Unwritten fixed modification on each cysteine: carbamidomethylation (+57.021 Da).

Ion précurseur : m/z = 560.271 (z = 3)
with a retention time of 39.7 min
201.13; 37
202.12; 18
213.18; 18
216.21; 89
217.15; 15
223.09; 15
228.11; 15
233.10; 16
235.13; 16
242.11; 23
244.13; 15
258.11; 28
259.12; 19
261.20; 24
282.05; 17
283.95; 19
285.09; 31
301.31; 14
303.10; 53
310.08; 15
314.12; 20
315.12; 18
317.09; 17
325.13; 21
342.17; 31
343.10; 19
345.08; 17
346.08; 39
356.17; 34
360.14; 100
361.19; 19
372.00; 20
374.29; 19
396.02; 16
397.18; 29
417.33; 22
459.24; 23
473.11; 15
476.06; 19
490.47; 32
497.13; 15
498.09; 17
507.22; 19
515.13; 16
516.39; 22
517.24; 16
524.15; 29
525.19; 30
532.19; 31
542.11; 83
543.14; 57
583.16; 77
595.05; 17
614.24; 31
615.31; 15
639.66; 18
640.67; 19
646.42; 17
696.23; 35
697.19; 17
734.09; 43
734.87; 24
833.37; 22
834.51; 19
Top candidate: EASLNPSFHGYGPFR (confident)
Modified residues: none; Elemental formula: C77H107N21O22; Share of listed intensity explained: 12%; Cleavages seen: 3 of 14; Protein match: Transaminase BacF (bacF, P39643); Position in protein: 56-70; Species: Bacillus subtilis; Neutral mass: 1677.791 Da
Annotation:
* 201.13 = b2
* 417.33 = y7 2+
* 515.13 = b5
* 583.16 = y10 2+
* 696.23 = y6 or y12 2+
* 833.37 = y7

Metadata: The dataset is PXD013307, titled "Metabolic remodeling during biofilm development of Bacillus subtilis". Origin (species): Bacillus subtilis subsp. subtilis NCIB 3610 = ATCC 6051 = DSM 10. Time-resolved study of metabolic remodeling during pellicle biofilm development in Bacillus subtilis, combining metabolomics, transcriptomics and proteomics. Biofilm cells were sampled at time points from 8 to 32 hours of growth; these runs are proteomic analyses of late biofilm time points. The sample: strain: NCIB 3610; material: pellicle biofilm cells; time: 32 h. Enzyme used for proteolysis: trypsin. Fragmentation method: HCD. Fragment tolerance: 0.5 m/z.